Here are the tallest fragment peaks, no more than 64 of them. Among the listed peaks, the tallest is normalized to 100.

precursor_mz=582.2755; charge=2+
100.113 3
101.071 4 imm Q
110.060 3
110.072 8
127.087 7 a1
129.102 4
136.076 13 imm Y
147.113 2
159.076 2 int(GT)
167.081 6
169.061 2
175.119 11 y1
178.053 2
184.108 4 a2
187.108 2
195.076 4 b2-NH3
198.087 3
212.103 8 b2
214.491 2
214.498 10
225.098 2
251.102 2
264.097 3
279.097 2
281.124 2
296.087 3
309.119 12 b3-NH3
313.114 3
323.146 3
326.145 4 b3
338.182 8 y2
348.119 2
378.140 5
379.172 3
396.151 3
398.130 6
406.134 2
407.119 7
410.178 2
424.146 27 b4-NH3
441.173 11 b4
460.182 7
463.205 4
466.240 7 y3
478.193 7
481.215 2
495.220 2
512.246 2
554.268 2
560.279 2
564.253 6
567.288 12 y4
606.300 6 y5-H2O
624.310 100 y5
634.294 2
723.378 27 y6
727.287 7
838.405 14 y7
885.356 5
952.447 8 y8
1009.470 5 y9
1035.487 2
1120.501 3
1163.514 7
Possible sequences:
1) (+26.02)-QGNDVGTQYR | 85%
PTMs: an acetaldehyde adduct on the N-terminus | Calculated monoisotopic mass: 1162.5367 Da | Mass error: -0.2 ppm | Bond coverage: 9 of 9 | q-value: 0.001 | Neutral mass: 1162.536 Da | Stretches of unproven order: none

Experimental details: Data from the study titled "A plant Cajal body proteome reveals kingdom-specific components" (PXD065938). Taxon: Nicotiana benthamiana. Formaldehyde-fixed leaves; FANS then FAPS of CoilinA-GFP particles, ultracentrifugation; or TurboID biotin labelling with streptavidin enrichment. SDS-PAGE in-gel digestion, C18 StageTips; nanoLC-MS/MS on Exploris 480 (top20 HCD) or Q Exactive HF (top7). Sample details: material: leaf; extract: streptavidin-enriched biotinylated proteins; treatment: biotin labelling; method: Q Exactive HF, top7; pooled peak list. Proteins were subjected to digestion with trypsin. Charge deconvolution was applied to those fragments whose charge was readable.